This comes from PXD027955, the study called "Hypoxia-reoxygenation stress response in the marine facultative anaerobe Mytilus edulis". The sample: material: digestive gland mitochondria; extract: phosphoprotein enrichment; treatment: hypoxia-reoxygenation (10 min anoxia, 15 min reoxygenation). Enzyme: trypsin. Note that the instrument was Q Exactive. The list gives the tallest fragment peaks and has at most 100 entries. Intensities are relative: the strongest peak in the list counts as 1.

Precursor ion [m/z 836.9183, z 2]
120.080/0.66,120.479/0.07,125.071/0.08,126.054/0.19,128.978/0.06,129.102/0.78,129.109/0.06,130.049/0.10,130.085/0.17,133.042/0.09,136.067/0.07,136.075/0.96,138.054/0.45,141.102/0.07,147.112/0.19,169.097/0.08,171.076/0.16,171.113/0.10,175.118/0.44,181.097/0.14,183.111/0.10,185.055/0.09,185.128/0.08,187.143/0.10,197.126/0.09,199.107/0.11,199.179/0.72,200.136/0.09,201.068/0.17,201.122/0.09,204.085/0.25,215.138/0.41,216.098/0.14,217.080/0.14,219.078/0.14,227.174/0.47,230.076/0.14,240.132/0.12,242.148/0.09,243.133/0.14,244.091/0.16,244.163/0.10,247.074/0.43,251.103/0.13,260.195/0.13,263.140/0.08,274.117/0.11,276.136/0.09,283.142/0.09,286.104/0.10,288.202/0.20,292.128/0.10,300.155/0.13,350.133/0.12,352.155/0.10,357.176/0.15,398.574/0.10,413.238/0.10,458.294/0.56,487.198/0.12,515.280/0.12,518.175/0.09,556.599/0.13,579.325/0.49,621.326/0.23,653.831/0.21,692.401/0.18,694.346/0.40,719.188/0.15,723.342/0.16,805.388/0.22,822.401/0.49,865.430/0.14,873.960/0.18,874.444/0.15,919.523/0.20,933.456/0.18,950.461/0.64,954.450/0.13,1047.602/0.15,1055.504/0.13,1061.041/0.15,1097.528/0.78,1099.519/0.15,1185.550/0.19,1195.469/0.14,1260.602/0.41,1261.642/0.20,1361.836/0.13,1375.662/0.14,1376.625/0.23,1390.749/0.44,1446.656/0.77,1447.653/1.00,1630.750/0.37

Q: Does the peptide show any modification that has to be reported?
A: No, none.

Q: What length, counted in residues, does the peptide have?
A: 13 residues long.

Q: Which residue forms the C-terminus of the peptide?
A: R = arginine.

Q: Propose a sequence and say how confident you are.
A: ILADYFQQDFKER
Reliability: high

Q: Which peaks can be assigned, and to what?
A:
120.08 imm(F)
136.08 imm(Y)
175.12 y1
199.18 a2
227.17 b2
300.16 internal LAD
350.13 internal ADY
413.24 b4
579.33 y4
694.35 y5
805.39 y6-17
822.40 y6
950.46 y7
1097.53 y8
1260.60 y9
1446.66 y11
1447.65 y11 13C

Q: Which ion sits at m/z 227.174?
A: That peak, m/z 227.174, is b2: the first 2 residues (IL), charge 1+.